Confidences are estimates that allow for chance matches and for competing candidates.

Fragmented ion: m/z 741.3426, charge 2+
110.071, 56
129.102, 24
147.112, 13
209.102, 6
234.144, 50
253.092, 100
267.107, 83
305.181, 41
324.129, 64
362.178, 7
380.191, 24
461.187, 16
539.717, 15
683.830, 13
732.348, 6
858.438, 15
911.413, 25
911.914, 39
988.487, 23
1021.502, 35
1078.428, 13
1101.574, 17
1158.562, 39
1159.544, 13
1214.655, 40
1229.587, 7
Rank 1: DHAHYFSYGVASK [almost certain, 99%]
Chemical formula: C68H92N18O20
Error: -1.9 ppm
Bond coverage: 9 of 12
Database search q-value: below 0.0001
Source protein: Beta-lactamase (ampC, Q88IX3)
Observed mass: 1480.671 Da
Residues the ladder does not order: F6-G9
Labelled peaks: {"147.11": "y1", "234.14": "y2", "305.18": "y3", "858.44": "y8", "1021.50": "y9", "1158.56": "y10", "1229.59": "y11", "683.83": "y12++", "253.09": "b2", "324.13": "b3", "461.19": "b4", "1078.43": "b9", "539.72": "b9++", "129.10": "y1-H2O", "732.35": "prec-H2O++", "209.10": "internal-HA", "110.07": "imm. H"}

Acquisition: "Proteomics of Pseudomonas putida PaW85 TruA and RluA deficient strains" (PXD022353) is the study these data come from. The biological source of the sample is Pseudomonas putida KT2440. Experimental condition: strain: PaW85 (KT2440 isogenic); material: whole cells; genotype: wild type; medium: M9 glucose + casamino acids; time: mid-log phase. Enzymatic digestion was performed using trypsin. MS/MS acquired on LTQ Orbitrap XL.